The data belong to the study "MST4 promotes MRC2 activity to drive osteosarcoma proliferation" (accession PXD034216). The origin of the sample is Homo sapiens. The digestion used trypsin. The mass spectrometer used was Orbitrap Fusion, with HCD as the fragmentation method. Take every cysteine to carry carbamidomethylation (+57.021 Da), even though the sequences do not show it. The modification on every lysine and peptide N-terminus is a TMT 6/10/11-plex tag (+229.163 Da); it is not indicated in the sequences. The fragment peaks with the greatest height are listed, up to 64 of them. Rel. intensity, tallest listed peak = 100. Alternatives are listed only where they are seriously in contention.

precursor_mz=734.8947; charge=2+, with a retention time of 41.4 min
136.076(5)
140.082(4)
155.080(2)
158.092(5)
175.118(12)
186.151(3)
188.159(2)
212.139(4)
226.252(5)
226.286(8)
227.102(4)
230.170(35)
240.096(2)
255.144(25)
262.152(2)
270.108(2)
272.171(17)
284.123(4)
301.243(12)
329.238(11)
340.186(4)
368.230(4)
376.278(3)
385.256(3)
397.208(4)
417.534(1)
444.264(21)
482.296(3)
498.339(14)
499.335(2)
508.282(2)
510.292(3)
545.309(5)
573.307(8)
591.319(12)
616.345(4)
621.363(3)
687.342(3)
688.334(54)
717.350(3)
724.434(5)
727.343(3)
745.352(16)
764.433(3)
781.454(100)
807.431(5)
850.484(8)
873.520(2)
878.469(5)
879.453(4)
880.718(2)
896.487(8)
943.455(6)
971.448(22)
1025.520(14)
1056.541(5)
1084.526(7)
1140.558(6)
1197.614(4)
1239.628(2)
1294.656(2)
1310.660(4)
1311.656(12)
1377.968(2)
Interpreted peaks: y7 = 781.454; b4 = 688.334; tag ion = 230.170; y2-NH3 = 255.144; b7 = 971.448; b2 = 444.264; y2 = 272.171; b5 = 745.352; y9 = 1025.520; y4 = 498.339; y1 = 175.118; a1 = 301.243; b1 = 329.238; y8 = 896.487; b3 = 573.307; b8 = 1084.526; y10 = 1140.558; a7 = 943.455; y6 = 724.434; a3 = 545.309; y8-H2O = 878.469; a8 = 1056.541; y1-NH3 = 158.092; internal GPE = 284.123; b9 = 1197.614; internal PEL = 340.186; y3-NH3 = 368.230; internal PE = 227.102; y8-NH3 = 879.453; internal GPEL = 397.208; y3 = 385.256; y7-NH3 = 764.433; b5-H2O = 727.343; internal GP = 155.080; internal N(deam)GP = 270.108
Call: VDEN(deam)GPELLPR (0.99)
Error: -1.6 ppm | Share of listed intensity explained: 80% | Cleavages seen: 9 of 10 | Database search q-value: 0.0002 | Species: Homo sapiens | Neutral mass: 1467.775 Da | Residues whose order the peaks leave open: P6-E7